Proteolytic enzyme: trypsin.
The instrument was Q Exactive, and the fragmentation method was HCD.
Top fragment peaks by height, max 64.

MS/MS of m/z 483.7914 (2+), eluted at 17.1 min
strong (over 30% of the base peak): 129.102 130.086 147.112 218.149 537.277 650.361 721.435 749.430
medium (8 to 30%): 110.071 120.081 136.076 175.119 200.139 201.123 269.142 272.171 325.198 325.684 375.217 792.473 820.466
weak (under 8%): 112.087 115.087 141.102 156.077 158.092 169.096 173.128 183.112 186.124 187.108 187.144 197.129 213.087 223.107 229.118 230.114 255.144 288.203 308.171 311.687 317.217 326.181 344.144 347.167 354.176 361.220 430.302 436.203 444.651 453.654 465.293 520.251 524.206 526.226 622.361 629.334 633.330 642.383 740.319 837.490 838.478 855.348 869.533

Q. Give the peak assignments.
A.
112.087: R-NH3 immonium
129.102: y1-H2O
130.086: y1-NH3
141.102: a2
147.112: y1
169.096: b2
200.139: y2-H2O
201.123: y2-NH3
213.087: internal PD
218.149: y2
229.118: internal DL
269.142: b5²⁺
308.171: b3-NH3
317.217: y3
325.198: b3
325.684: b6²⁺
375.217: b7²⁺
430.302: y4
520.251: b5-NH3
537.277: b5
622.361: a6
633.330: b6-NH3
642.383: y6
650.361: b6
721.435: a7
749.430: b7
792.473: a8
820.466: b8

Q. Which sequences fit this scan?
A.
- PARPDLVAK (confident, 99%)

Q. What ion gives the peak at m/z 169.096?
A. The peak at m/z 169.096 is the ion b2, which here means the first 2 residues (PA), charge 1+.

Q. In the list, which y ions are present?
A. y1, y2, y3, y4 and y6.

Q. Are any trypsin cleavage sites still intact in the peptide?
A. No missed cleavages.

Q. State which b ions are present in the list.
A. b2, b3, b5, b6, b7 and b8.